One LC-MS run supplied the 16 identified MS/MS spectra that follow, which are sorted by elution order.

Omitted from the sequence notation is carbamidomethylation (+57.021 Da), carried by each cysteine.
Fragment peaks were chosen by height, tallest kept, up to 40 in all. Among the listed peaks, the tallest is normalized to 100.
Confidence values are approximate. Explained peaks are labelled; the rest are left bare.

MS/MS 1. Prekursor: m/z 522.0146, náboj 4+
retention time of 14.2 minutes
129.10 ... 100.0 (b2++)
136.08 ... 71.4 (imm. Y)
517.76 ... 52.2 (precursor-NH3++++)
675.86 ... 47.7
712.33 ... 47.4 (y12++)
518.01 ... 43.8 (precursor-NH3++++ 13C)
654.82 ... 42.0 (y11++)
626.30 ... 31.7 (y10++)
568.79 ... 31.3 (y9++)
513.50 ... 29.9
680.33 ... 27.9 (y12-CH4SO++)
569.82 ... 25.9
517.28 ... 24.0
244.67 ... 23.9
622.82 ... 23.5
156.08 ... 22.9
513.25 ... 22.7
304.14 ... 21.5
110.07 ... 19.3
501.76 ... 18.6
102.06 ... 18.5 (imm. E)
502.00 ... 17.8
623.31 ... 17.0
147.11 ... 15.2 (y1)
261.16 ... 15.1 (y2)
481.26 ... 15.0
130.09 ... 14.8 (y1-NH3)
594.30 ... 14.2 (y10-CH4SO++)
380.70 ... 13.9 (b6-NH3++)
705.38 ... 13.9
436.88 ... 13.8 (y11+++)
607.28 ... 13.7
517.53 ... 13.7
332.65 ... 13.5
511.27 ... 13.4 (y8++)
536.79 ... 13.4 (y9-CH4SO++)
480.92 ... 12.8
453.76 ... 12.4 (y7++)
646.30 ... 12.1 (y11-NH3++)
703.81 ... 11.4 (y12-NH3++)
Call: KKIYEDGDDDM(ox)KRTINK (99%)
Monoisotopic mass: 2084.0208 Da; Bond coverage: 9 of 16; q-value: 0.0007; Species: Homo sapiens; Termini: one end was not made by the enzyme; Order not shown by the fragments: I3-E5, M11-I15

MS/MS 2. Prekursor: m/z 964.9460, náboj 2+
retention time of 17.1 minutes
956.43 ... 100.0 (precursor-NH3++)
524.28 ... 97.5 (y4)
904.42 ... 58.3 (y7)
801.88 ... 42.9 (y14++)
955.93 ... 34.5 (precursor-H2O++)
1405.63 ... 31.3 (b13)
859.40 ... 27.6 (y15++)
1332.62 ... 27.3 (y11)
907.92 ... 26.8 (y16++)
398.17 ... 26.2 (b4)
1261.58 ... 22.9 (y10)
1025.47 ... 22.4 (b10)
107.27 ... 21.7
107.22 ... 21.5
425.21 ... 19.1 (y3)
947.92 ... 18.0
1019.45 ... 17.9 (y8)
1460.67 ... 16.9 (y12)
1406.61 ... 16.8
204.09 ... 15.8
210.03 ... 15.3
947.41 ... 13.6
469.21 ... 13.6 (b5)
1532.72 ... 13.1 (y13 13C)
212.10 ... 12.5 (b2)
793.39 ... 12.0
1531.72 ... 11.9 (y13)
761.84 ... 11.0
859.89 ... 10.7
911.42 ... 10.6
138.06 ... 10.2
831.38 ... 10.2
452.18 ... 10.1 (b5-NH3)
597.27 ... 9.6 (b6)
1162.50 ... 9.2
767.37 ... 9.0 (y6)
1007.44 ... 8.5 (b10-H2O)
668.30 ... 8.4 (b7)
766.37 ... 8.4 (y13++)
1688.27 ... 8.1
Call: NPDAAQANKN(deam)HQDVRSY (98%)
Monoisotopic mass: 1927.8773 Da; Bond coverage: 12 of 16; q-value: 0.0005; Species: Homo sapiens; Order not shown by the fragments: N8-K9, Q12-D13, R15-Y17

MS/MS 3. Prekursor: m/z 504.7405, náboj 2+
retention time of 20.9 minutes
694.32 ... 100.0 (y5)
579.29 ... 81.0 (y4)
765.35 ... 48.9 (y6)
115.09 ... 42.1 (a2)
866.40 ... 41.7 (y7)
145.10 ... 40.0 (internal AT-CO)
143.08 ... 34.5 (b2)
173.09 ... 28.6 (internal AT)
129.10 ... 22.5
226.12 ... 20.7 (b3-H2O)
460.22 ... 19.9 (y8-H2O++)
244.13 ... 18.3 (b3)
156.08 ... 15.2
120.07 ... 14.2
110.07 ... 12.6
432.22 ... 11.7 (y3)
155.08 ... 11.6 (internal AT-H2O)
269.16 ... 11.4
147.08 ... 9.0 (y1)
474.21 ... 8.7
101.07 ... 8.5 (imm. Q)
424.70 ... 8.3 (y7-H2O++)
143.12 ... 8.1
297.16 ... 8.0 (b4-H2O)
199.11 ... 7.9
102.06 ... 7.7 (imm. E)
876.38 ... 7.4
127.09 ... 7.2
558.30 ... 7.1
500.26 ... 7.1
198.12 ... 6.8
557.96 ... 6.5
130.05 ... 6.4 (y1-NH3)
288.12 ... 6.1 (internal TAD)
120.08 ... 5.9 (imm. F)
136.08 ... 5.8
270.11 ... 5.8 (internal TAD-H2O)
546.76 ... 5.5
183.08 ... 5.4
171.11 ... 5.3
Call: AATADFREQ (99%)
Monoisotopic mass: 1007.4672 Da; Bond coverage: 6 of 8; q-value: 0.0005; Species: Homo sapiens; Termini: one end was not made by the enzyme; Order not shown by the fragments: R7-E8

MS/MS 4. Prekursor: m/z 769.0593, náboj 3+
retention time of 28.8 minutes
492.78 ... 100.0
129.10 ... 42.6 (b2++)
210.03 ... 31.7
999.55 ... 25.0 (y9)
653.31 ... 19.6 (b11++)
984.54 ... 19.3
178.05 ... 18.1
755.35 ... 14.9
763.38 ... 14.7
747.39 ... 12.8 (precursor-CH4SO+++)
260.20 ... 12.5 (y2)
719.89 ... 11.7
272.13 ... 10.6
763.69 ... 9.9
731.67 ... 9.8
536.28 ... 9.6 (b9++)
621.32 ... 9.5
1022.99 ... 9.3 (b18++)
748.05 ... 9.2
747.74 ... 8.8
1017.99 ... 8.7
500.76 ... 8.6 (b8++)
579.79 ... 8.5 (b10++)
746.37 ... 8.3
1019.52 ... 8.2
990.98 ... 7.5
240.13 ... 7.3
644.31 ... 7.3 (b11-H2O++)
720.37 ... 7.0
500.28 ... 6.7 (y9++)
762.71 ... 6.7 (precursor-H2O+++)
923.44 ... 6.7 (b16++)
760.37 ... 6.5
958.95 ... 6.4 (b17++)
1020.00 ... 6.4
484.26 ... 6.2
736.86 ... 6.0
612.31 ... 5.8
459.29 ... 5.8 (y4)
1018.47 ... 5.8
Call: KKERNTDQASM(ox)PENTVAQKL selected as M+1 (90%)
Monoisotopic mass: 2303.1540 Da; Bond coverage: 8 of 19; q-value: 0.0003; Species: Homo sapiens; Order not shown by the fragments: E3-Q8, P12-V16, K19-L20

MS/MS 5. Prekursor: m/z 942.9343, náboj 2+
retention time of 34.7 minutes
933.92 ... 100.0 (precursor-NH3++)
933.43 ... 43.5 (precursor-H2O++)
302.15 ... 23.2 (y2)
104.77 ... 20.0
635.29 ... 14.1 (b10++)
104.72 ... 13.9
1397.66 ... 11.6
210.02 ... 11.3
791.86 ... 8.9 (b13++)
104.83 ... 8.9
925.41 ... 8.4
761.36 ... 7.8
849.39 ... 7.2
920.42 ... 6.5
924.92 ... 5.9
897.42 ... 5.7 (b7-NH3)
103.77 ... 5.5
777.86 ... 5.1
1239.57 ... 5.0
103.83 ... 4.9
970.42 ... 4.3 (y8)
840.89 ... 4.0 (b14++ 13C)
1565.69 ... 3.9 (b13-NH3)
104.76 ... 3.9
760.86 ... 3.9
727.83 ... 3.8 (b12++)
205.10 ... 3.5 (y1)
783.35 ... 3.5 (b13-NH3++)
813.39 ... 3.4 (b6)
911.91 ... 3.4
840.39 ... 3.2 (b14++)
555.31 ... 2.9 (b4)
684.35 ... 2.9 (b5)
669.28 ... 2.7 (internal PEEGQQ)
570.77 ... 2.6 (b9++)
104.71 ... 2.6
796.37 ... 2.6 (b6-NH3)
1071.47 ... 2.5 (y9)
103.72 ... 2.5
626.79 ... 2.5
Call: QRRNEETPEEGQQPW selected as M+1 (99%)
Monoisotopic mass: 1882.8558 Da; Bond coverage: 9 of 14; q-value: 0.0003; Species: Homo sapiens; Order not shown by the fragments: Q1-N4, P8-E9, G11-Q12

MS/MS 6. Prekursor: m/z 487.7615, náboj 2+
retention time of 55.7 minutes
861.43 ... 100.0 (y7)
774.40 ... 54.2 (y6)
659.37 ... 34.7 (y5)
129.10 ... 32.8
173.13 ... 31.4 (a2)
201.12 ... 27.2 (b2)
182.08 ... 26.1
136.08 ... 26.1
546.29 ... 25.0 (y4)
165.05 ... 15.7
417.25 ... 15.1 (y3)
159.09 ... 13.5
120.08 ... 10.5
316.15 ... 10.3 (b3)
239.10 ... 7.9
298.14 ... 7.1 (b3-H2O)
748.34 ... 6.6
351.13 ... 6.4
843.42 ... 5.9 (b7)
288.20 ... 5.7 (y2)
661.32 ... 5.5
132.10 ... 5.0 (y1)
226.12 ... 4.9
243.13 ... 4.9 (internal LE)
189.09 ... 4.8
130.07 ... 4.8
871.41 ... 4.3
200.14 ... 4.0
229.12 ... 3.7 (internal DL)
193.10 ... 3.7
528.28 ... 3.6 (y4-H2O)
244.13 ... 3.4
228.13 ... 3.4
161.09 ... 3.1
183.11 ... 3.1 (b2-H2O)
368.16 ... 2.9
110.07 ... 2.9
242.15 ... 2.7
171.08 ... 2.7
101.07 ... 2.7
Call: ISDLEERL (99%)
Monoisotopic mass: 973.5080 Da; Bond coverage: 7 of 7; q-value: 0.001; Species: Homo sapiens; Termini: one end was not made by the enzyme; Order not shown by the fragments: none

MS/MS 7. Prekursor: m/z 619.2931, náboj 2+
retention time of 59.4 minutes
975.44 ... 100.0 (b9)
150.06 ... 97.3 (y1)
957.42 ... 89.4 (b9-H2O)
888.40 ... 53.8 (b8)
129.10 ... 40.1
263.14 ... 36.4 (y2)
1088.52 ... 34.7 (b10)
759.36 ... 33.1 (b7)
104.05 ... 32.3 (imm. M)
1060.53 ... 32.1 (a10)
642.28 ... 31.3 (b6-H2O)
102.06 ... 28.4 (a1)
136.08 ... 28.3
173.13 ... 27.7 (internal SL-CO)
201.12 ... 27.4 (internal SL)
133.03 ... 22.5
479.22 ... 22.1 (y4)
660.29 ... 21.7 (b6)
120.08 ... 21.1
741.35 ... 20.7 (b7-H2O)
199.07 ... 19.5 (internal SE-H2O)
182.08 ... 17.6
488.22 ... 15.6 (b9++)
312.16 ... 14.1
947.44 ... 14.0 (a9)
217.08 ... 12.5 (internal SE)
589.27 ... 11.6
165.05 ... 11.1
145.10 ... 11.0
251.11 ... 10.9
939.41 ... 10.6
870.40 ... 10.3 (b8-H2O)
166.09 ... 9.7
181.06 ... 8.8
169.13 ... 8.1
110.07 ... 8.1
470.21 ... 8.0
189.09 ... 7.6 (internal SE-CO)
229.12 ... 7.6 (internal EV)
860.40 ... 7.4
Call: EGTRSEVESLM (90%)
Monoisotopic mass: 1236.5656 Da; Bond coverage: 5 of 10; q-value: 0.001; Species: Homo sapiens; Termini: one end was not made by the enzyme; Order not shown by the fragments: E1-E6

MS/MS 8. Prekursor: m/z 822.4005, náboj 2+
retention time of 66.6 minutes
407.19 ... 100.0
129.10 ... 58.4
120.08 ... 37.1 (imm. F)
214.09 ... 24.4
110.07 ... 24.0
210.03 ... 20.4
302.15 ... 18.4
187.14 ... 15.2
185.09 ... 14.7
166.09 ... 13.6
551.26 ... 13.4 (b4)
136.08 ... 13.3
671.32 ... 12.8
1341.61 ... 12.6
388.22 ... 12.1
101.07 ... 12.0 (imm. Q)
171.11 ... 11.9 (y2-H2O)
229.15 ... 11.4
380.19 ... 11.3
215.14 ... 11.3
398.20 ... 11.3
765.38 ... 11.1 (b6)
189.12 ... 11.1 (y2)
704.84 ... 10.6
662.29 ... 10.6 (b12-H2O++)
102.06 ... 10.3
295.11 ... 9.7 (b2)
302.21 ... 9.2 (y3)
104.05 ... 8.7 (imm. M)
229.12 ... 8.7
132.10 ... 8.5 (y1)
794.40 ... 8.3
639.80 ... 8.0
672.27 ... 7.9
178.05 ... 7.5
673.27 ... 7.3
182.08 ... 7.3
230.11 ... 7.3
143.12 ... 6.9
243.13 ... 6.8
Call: FM(ox)KQTIGNSCGTIGL selected as M+1 (90%)
Monoisotopic mass: 1641.7855 Da; Bond coverage: 6 of 14; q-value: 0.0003; Species: Homo sapiens; Order not shown by the fragments: F1-M2, K3-Q4, T5-I6, G7-T12

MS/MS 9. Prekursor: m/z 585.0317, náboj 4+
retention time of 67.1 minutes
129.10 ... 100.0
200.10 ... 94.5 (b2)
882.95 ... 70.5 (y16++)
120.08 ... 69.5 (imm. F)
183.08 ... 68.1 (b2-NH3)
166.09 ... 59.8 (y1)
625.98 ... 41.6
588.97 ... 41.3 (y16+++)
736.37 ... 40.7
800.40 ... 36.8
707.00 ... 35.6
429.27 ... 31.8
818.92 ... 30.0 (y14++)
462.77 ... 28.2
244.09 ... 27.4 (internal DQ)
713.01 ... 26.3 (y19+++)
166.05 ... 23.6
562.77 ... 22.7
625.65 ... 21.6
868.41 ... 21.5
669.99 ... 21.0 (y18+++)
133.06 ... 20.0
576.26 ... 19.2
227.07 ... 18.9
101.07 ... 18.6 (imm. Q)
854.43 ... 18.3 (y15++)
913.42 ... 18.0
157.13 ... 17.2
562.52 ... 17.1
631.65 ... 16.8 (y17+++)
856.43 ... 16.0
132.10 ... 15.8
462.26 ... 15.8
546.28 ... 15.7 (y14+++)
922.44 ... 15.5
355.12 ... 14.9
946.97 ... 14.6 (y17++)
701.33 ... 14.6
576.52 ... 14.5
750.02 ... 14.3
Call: AQEDQGAGEVERTSRAVEEKF selected as M+1 (90%)
Monoisotopic mass: 2335.1040 Da; Bond coverage: 7 of 20; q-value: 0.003; Species: Homo sapiens; Order not shown by the fragments: A1-Q2, G8-K20

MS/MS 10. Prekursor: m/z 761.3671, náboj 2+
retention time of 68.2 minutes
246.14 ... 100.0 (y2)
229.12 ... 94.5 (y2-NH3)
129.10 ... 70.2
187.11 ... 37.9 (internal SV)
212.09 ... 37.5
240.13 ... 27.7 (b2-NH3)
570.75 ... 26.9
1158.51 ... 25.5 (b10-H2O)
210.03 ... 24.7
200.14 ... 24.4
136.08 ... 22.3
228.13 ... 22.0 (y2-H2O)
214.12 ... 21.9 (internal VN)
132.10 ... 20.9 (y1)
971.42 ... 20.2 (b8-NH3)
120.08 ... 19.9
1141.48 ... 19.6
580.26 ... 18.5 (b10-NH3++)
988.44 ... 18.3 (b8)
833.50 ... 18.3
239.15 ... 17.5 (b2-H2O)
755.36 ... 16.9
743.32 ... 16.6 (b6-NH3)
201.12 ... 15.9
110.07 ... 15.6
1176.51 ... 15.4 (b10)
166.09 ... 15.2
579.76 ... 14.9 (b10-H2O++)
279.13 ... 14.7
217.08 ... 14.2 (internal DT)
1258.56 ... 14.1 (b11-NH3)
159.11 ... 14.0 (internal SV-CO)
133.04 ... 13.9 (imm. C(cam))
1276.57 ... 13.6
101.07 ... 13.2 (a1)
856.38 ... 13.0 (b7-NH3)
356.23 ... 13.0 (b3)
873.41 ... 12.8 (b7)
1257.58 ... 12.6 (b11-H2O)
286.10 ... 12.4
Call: QKVCEDLDTSVNL selected as M+1 (99%)
Monoisotopic mass: 1519.7188 Da; Bond coverage: 6 of 12; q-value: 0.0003; Species: Homo sapiens; Order not shown by the fragments: Q1-V3, C4-L7, T9-S10

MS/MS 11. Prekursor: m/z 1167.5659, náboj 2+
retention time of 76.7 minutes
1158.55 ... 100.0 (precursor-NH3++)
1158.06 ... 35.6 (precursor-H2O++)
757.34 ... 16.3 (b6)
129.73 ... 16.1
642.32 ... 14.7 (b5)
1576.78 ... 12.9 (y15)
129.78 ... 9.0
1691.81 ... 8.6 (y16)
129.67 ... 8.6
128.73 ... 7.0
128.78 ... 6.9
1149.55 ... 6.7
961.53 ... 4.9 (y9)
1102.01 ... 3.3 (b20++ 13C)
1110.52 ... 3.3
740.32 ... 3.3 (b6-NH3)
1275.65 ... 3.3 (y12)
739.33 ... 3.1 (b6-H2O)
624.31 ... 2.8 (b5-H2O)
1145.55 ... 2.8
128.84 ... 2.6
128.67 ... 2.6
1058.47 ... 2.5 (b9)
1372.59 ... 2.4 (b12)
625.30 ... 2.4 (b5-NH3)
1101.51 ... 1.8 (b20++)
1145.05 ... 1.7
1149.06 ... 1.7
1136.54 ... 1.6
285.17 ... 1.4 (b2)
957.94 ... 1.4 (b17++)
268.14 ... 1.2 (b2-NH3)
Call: QRELDDATEANEGLSREVSTL selected as M+1 (90%)
Monoisotopic mass: 2332.1143 Da; Bond coverage: 7 of 20; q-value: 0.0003; Species: Homo sapiens; Order not shown by the fragments: Q1-R2, E3-D5, A7-E9, A10-E12, G13-E17, V18-T20

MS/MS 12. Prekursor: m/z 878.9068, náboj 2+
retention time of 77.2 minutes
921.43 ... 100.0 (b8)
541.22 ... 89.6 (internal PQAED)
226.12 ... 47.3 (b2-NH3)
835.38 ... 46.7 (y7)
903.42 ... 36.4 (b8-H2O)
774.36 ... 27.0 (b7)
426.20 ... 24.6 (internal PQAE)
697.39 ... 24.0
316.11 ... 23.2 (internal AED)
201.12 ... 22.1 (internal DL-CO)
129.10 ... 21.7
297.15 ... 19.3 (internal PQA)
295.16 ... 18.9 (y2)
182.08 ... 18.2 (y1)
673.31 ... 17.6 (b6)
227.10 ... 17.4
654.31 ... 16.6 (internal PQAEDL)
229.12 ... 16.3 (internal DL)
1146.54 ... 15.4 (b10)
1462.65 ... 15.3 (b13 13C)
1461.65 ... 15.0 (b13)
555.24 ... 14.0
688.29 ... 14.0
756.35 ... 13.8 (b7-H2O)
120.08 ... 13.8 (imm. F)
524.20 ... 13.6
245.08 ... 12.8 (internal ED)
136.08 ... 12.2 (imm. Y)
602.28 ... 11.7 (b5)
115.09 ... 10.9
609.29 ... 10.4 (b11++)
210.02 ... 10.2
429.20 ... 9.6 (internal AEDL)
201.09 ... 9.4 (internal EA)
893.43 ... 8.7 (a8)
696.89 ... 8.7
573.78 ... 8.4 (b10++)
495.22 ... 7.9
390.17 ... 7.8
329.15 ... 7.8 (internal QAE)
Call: KNTEEATFPQAEDLY selected as M+1 (99%)
Monoisotopic mass: 1754.7999 Da; Bond coverage: 8 of 14; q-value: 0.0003; Species: Homo sapiens; Order not shown by the fragments: K1-E5, P9-Q10, E12-D13

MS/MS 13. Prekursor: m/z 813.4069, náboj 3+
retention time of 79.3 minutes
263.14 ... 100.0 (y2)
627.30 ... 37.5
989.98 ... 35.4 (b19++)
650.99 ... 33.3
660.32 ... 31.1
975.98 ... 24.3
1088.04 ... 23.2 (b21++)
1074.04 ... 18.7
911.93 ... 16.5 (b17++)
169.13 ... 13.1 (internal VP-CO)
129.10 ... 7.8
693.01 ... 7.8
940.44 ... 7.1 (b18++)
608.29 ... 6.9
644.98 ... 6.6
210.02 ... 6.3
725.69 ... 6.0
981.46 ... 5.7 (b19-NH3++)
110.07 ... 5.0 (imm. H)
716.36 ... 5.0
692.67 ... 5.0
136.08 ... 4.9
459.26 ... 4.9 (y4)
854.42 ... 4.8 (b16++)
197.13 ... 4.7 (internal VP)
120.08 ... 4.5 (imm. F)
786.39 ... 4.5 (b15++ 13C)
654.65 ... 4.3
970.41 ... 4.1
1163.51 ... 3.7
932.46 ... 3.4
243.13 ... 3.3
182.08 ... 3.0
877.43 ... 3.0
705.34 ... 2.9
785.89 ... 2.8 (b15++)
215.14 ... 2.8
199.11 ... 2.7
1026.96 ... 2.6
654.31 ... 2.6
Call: DSLNARMARPQGSSVHDGVPVPF selected as M+1 (90%)
Monoisotopic mass: 2436.1968 Da; Bond coverage: 6 of 22; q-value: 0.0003; Species: Homo sapiens; Order not shown by the fragments: D1-V15, P20-V21, P22-F23

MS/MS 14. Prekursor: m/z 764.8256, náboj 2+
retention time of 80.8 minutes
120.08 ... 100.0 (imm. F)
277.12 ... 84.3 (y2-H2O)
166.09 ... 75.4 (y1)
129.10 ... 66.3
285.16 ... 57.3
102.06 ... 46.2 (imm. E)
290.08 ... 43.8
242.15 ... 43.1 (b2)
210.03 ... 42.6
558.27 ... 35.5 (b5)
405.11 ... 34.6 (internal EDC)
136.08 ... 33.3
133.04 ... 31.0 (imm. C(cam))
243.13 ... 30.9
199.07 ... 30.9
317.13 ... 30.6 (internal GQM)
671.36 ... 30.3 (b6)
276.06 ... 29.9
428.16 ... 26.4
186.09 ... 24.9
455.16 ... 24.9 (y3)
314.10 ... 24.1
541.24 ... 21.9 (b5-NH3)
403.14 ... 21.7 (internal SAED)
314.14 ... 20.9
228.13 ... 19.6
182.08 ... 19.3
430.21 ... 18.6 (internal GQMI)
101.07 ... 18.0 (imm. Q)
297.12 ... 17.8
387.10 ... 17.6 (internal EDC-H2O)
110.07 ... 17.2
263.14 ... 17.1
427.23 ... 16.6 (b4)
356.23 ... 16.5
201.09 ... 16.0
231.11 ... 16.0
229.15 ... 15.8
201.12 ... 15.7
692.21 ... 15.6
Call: LQGQMISAEDCEF selected as M+1 (99%)
Monoisotopic mass: 1526.6381 Da; Bond coverage: 6 of 12; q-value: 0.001; Species: Homo sapiens; Order not shown by the fragments: L1-Q2, G3-Q4, S7-D10, C11-E12

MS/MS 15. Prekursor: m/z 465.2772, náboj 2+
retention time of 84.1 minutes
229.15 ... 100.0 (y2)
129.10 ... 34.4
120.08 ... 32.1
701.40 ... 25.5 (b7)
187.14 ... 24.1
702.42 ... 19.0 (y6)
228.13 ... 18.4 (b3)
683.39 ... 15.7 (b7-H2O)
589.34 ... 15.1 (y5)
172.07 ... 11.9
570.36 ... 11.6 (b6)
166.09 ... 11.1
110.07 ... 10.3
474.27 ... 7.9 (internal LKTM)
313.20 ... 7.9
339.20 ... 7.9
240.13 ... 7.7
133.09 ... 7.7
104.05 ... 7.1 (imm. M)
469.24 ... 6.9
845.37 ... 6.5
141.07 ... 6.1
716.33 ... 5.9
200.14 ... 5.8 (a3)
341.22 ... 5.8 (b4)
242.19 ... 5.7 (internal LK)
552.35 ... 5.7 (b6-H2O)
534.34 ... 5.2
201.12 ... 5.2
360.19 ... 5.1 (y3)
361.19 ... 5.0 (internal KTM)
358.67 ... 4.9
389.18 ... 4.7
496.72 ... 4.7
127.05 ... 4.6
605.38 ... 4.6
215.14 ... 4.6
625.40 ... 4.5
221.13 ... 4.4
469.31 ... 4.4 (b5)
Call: GGLLKTMPL (99%)
Monoisotopic mass: 928.5416 Da; Bond coverage: 5 of 8; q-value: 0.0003; Species: Homo sapiens; Termini: one end was not made by the enzyme; Order not shown by the fragments: G1-L3, P8-L9

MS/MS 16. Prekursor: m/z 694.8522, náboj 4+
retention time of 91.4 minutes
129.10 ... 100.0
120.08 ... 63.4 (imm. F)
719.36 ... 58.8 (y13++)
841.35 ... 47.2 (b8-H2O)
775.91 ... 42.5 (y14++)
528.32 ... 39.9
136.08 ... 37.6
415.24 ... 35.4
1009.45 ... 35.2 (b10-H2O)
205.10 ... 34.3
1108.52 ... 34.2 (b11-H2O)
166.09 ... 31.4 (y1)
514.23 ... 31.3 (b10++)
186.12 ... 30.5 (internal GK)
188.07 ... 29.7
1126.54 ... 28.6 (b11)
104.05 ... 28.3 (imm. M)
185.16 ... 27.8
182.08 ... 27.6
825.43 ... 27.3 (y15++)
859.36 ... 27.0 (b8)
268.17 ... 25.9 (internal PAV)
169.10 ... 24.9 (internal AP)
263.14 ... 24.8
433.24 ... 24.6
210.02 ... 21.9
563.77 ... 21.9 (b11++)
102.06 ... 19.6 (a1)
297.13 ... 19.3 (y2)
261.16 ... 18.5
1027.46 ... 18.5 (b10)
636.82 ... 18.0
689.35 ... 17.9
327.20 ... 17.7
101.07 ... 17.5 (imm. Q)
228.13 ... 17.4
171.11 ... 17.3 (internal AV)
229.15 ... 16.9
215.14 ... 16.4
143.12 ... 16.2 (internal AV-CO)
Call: EGVECRGAPAVVISQGRVALEDGKMF selected as M+1 (90%)
Monoisotopic mass: 2774.3844 Da; Bond coverage: 7 of 25; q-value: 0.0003; Species: Homo sapiens; Order not shown by the fragments: E1-A8, P9-A10, S14-K24

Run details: The origin of the sample is Homo sapiens. Proteolytic enzyme: chymotrypsin. MS/MS on Q Exactive Plus, fragmentation by HCD.